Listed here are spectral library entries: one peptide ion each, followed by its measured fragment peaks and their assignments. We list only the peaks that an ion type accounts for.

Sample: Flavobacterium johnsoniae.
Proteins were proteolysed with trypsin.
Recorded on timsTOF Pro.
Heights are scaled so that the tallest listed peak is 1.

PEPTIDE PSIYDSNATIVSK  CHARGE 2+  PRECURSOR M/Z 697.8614
280.1636  0.06 = b(3)-H2O
298.1747  0.04 = b(3)
443.2244  0.03 = b(4)-H2O
461.2373  0.16 = b(4)
576.2667  0.06 = b(5)
618.3795  0.02 = y(6)
645.2891  0.02 = b(6)-H2O
688.8498  0.06 = p-H2O++
732.4275  0.02 = y(7)
819.4530  0.11 = y(8)
934.4821  0.04 = y(9)
1097.5433  0.08 = y(10)
1098.5497  0.09 = y(10) M+1
1210.6233  0.08 = y(11)
1394.7139  1.00 = p
Confidence: 99%

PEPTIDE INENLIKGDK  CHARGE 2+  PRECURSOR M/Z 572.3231
228.1378  0.11 = b(2)
319.1624  0.26 = y(3)
357.1729  0.12 = b(3)
358.1372  0.10 = int. NEN
447.2582  0.19 = y(4)
454.1929  0.10 = b(4)-NH3
471.2122  0.22 = b(4)
515.7789  1.00 = y(9)++
563.8030  0.04 = p-NH3++
567.2789  0.09 = b(5)-NH3
673.4229  0.54 = y(6)
697.3945  0.06 = b(6)
787.4705  0.48 = y(7)
807.4797  0.05 = b(7)-H2O
916.5062  0.41 = y(8)
997.5338  0.08 = b(9)
1013.5226  0.36 = y(9)-NH3
1030.5469  0.41 = y(9)
Confidence: 99%

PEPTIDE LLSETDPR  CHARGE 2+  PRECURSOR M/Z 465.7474
272.1731  0.52 = y(2)
314.1339  0.08 = int. TDP
387.2059  0.10 = y(3)
433.1578  0.09 = int. SETD
488.2468  0.28 = y(4)
617.2848  0.28 = y(5)
686.3112  0.05 = y(6)-H2O
704.3187  1.00 = y(6)
817.4099  0.62 = y(7)
Confidence: 99%

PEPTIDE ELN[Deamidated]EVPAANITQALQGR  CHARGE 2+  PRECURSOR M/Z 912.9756
232.1422  0.06 = y(2)
340.1491  0.22 = b(3)-H2O
358.1551  0.08 = b(3)
360.1988  0.06 = y(3)
459.2113  0.06 = a(4)
469.1938  0.06 = b(4)-H2O
473.2775  0.08 = y(4)
487.2061  0.40 = b(4)
544.3236  0.10 = y(5)
558.2784  0.25 = a(5)
568.2635  0.05 = b(5)-H2O
586.2742  0.64 = b(5)
620.3444  0.42 = y(12)++
773.4285  0.23 = y(7)
886.5075  0.06 = y(8)
887.5120  0.06 = y(8) M+1
904.4666  0.06 = p-NH3++
1000.5591  0.12 = y(9)
1239.6838  1.00 = y(12)
Confidence: 98%

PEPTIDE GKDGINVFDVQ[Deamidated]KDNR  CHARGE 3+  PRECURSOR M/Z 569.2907
266.6450  0.25 = y(4)++
289.1610  0.47 = y(2)
301.1501  0.18 = b(3)
362.1730  0.09 = int. VFD
380.7035  0.25 = y(6)++
471.2578  0.28 = b(5)
515.2567  0.10 = y(4)-NH3
532.2800  0.30 = y(4)
550.2779  0.36 = y(14)+++
561.2832  0.21 = y(9)++
563.6119  0.20 = p-NH3+++
609.7939  0.11 = y(10)-NH3++
610.2906  0.11 = y(10)-NH3++ M+1
618.3145  0.21 = y(10)++
661.3218  0.61 = y(5)
666.3547  0.24 = b(7)-H2O
703.3598  0.35 = y(12)++
751.8654  0.13 = y(13)-H2O++
760.3969  0.40 = y(6)
760.8748  0.50 = y(13)++
875.4227  0.70 = y(7)
928.4658  0.12 = b(9)-H2O
946.4667  0.15 = b(9)
1022.4855  0.87 = y(8)
1520.7332  1.00 = y(13)
Confidence: 99%